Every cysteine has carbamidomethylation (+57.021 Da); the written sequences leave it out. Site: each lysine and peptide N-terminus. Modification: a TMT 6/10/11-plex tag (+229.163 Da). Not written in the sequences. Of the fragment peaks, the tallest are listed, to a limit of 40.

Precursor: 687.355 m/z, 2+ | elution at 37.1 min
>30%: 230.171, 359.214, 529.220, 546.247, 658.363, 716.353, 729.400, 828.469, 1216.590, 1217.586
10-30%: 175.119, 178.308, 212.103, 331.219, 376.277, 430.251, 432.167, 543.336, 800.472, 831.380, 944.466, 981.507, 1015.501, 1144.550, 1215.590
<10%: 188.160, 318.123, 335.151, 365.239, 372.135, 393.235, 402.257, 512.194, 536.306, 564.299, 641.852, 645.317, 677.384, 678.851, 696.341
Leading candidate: EALDAVPNCR
Assignment confidence: high
Next best: n/a
Theoretical neutral mass: 1372.6972 Da
Matched intensity: 76%
Bond coverage: 8 of 9
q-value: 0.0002
Order taken from the database: P7-N8
Fragment assignments:
175.119,y1
212.103,internal PN
230.171,whole tag
318.123,y2-NH3
331.219,a1
335.151,y2
359.214,b1
372.135,internal PNC
402.257,a2
430.251,b2
432.167,y3-NH3
529.220,y4-NH3
543.336,b3
546.247,y4
645.317,y5
658.363,b4
678.851,p-NH3++
716.353,y6
729.400,b5
800.472,a6
828.469,b6
831.380,y7
944.466,y8
1015.501,y9

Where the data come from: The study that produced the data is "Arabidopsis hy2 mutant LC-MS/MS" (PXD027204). Biological source: Arabidopsis thaliana. Sample conditions: strain: Col-4; material: seedlings; genotype: wild type; medium: half-strength Murashige and Skoog, 1% sucrose, agar; fraction: 5. The proteins underwent trypsin digestion. For these measurements the instrument was Orbitrap Fusion Lumos and fragmentation was done by HCD.